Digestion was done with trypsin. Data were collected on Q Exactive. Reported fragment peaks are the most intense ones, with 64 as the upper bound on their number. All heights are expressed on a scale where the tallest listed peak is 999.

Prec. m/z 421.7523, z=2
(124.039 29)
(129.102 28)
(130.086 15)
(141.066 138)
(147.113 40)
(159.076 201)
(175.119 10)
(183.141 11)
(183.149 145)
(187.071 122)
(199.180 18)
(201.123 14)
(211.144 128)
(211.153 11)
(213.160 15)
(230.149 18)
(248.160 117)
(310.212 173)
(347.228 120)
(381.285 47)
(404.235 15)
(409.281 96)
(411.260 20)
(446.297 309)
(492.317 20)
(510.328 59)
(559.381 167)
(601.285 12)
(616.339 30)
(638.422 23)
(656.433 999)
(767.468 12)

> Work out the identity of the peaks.
147.113: y1 +K, 248.160: y2 +T, 347.228: y3 +V, 446.297: y4 +V, 559.381: y5 +I, 656.433: y6 +P, 187.071: b2 +GE, 129.102: y1-H2O, 130.086: y1-NH3, 230.149: y2-H2O, 638.422: y6-H2O, 767.468: y7-H2O, 159.076: a2, 183.149: int. PI-CO, 201.123: int. VT, 211.144: int. PI, 213.160: int. IV, 310.212: int. PIV, 409.281: int. PIVV, 510.328: int. PIVVT

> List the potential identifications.
GEPIVVTK (very strong)